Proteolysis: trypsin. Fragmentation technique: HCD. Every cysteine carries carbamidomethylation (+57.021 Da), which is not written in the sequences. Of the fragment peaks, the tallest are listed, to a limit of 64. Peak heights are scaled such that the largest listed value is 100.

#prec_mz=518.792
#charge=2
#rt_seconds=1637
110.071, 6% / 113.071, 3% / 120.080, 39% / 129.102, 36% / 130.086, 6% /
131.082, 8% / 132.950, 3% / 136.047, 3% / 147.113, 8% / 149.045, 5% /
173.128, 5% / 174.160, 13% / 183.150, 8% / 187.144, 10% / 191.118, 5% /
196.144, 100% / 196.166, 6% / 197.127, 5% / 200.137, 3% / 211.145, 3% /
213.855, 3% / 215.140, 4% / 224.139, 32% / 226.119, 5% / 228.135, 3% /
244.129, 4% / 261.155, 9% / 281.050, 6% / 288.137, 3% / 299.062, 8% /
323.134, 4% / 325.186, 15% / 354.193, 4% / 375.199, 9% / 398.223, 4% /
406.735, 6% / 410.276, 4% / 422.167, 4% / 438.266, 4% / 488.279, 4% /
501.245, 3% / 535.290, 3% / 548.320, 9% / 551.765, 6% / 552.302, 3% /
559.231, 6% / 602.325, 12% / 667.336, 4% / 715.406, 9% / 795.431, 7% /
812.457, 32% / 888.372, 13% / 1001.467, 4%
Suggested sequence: (pyro)-QLPLNINNK
How sure: 99%
Formula: C46H77N13O14; Cleavages seen: 7 of 8; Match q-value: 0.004; Observed mass: 1035.569 Da; Residues the ladder does not order: Q1-L2
Explained peaks: 147.11 [y1]; 261.16 [y2]; 375.20 [y3]; 488.28 [y4]; 602.33 [y5]; 715.41 [y6]; 812.46 [y7]; 406.74 [y7++]; 129.10 [y1-H2O]; 130.09 [y1-NH3]; 244.13 [y2-NH3]; 795.43 [y7-NH3]; 398.22 [y7-NH3++]; 197.13 [a2]; 325.19 [internal PLN]; 438.27 [internal LPLN]